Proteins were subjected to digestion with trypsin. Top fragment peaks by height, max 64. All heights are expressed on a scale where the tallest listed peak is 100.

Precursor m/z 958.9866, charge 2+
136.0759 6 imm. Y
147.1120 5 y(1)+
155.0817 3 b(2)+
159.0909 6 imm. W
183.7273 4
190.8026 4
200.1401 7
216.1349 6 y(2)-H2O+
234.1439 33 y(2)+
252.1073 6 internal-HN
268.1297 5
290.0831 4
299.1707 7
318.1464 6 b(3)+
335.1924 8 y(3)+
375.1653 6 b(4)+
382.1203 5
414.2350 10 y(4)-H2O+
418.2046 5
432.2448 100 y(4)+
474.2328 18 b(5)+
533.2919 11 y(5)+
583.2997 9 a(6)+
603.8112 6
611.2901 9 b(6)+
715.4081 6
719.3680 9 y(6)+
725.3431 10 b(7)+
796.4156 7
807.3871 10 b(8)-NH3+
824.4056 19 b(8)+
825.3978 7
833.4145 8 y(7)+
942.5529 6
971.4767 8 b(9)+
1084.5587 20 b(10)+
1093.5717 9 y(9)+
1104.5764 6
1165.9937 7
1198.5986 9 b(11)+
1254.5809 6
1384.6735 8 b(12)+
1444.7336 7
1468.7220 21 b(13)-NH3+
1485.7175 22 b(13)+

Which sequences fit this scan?
  PGYGVHNVFINWTPTSK (99%)

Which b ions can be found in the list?
b2, b3, b4, b5, b6, b7, b8, b9, b10, b11, b12 and b13.

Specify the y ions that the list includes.
y1, y2, y3, y4, y5, y6, y7 and y9.

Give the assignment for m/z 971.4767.
The ion b(9)+ accounts for m/z 971.4767: the first 9 residues (PGYGVHNVF), charge 1+.